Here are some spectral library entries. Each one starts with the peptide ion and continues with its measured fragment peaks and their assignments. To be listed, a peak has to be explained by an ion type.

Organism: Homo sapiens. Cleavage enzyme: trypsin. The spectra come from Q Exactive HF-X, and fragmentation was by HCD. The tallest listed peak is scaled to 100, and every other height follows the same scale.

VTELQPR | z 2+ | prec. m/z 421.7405
642.356:100 <y(5)>
743.404:89 <y(6)>
513.315:65 <y(4)>
175.119:54 <y(1)>
173.129:48 <a(2)>
272.172:34 <y(2)>
255.145:30 <y(2)-NH3>
183.113:29 <b(2)-H2O>
201.123:20 <b(2)>
158.092:12 <y(1)-NH3>
400.231:11 <y(3)>
Certainty: secure, 99%

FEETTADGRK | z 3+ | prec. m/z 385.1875
120.081:100 <immonium F>
360.235:26 <y(3)>
475.262:24 <y(4)>
249.123:24 <a(2)>
546.299:23 <y(5)>
647.347:15 <y(6)>
231.098:9 <internal ET>
277.118:9 <b(2)>
748.395:9 <y(7)>
185.092:8 <internal TT-H2O>
129.102:8 <y(1)-H2O>
430.217:7 <y(8)-H2O 2+>
213.087:7 <internal ET-H2O>
324.177:7 <y(6) 2+>
102.055:6 <immonium E>
203.103:6 <internal TT>
241.082:5 <internal EE-H2O>
259.093:5 <internal EE>
374.701:5 <y(7) 2+>
180.621:5 <y(3) 2+>
273.653:4 <y(5) 2+>
494.739:4 <y(9)-H2O 2+>
175.108:3 <internal TT-CO>
214.130:3 <internal GR>
Certainty: secure, 99%

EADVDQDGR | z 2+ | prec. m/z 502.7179
590.253:100 <y(5)>
175.119:61 <y(1)>
232.140:61 <y(2)>
804.347:39 <y(7)>
475.227:33 <y(4)>
173.092:31 <a(2)>
689.321:30 <y(6)>
183.076:30 <b(2)-H2O>
298.104:23 <b(3)-H2O>
458.199:20 <y(4)-NH3>
112.087:18 <immonium R-NH3>
347.168:18 <y(3)>
Certainty: secure, 99%

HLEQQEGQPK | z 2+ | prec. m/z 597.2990
244.166:100 <y(2)>
251.150:90 <b(2)>
223.155:88 <a(2)>
110.071:88 <immonium H>
943.447:46 <y(8)>
362.182:29 <b(3)-H2O>
1056.533:26 <y(9)>
226.155:23 <y(2)-H2O>
129.102:19 <y(1)-H2O>
147.113:19 <y(1)>
950.431:17 <b(8)>
429.245:11 <y(4)>
814.404:11 <y(7)>
636.309:11 <b(5)>
588.787:9 <precursor-NH3 2+>
508.251:9 <b(4)>
765.351:9 <b(6)>
822.372:9 <b(7)>
686.343:8 <y(6)>
101.071:7 <immonium Q>
315.129:7 <internal QEG>
355.196:7 <y(3)-NH3>
926.431:7 <y(8)-H2O isotope>
925.433:7 <y(8)-H2O>
240.098:7 <internal EQ-H2O>
933.403:6 <b(8)-NH3>
258.108:6 <internal EQ>
380.192:6 <b(3)>
558.287:6 <y(5)>
932.419:5 <b(8)-H2O>
Certainty: secure, 99%